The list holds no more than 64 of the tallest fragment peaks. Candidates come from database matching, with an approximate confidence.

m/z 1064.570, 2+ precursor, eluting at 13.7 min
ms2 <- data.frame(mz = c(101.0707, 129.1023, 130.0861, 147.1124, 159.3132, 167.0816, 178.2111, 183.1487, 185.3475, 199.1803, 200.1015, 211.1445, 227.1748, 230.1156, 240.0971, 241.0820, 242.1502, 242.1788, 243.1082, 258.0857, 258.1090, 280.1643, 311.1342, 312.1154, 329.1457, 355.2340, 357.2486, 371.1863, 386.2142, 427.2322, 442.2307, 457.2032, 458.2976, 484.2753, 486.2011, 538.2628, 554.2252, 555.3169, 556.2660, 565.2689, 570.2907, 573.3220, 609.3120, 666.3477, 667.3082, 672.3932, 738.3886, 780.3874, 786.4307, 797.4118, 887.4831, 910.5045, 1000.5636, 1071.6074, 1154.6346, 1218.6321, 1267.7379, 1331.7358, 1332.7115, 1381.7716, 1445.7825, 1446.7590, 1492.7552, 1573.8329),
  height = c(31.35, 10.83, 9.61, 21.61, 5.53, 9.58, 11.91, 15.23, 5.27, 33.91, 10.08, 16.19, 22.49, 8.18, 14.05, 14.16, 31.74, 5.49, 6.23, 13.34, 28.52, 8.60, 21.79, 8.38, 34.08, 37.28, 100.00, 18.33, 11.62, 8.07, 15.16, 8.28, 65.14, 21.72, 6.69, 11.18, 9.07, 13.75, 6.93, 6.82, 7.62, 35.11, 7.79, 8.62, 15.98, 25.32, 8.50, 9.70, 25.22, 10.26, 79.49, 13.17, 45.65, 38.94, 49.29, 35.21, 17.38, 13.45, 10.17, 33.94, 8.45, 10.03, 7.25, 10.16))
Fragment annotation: 147.11 (y1) | 357.25 (y3) | 458.30 (y4) | 573.32 (y5) | 672.39 (y6) | 786.43 (y7) | 887.48 (y8) | 1000.56 (y9) | 1071.61 (y10) | 1218.63 (y11) | 1331.74 (y12) | 1445.78 (y13) | 1573.83 (y14) | 227.17 (b2) | 355.23 (b3) | 484.28 (b4) | 555.32 (b5) | 797.41 (b7) | 910.50 (b8) | 129.10 (y1-H2O) | 130.09 (y1-NH3) | 1154.63 (y11-CH4SO) | 1381.77 (y13-CH4SO) | 666.35 (b6-NH3) | 780.39 (b7-NH3) | 199.18 (a2) | 183.15 (int. PL-CO) | 200.10 (int. AQ) | 211.14 (int. PL) | 230.12 (int. QE-CO) | 240.10 (int. QE-H2O) | 242.15 (int. LQ) | 243.11 (int. QN) | 258.11 (int. QE) | 311.13 (int. QEA-H2O) | 329.15 (int. QEA) | 427.23 (int. AQNL) | 442.23 (int. LQEA) | 457.20 (int. QEAQ) | 101.07 (Q immonium)
Hits:
1) ILQEAQNLM[+15.9949]ALTNVDTPLK (99%)
PTMs: oxidation on M9; Formula: C92H158N24O31S; Intensity explained: 81%; Cleavages seen: 16 of 18; Neutral mass: 2127.125 Da

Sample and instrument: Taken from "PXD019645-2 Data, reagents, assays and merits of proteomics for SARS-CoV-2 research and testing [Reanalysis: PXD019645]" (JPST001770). The digestion used trypsin. The measurements were made on Orbitrap Fusion Lumos.